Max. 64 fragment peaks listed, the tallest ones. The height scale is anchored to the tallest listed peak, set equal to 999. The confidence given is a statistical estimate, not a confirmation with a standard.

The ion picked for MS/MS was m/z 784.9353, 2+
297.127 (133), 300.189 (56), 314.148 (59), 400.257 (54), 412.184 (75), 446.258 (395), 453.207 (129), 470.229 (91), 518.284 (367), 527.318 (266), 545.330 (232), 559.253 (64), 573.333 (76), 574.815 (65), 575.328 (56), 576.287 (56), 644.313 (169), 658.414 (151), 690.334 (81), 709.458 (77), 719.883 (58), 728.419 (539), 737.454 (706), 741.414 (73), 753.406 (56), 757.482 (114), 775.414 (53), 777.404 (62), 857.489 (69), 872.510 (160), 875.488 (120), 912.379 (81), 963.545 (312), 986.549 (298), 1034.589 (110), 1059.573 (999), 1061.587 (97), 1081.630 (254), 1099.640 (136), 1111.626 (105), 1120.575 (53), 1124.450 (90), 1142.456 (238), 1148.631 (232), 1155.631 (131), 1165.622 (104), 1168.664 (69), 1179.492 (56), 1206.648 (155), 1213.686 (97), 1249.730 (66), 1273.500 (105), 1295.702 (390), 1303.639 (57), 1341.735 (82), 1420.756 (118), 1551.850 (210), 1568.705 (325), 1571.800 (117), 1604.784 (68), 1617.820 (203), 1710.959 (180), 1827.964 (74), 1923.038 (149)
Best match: LNQNLNDVLVGLEK
Confidence: very high, 99%
Competing matches: none close
Molecular formula: C68H117N19O23; Backbone bonds with an ion: 9 of 13; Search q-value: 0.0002; Measured neutral mass: 1567.856 Da; Residues the ladder does not order: L1-N2, G11-K14
Peak labels: y4 at 446.26, y5 at 545.33, y6 at 658.41, y7 at 757.48, y8 at 872.51, y9 at 986.55, y10 at 1099.64, y11 at 1213.69, y12 at 1341.74, b4 at 470.23, y5-H2O at 527.32, y10-H2O at 1081.63, y13-NH3 2+ at 719.88, b4-NH3 at 453.21

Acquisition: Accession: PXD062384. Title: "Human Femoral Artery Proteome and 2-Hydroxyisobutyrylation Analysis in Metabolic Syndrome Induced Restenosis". The sample was sourced from Homo sapiens. Digested with trypsin. The spectra were recorded on timsTOF Pro. These are deconvoluted peaks, so an ion of higher charge, the precursor included, can appear at its 1+ m/z.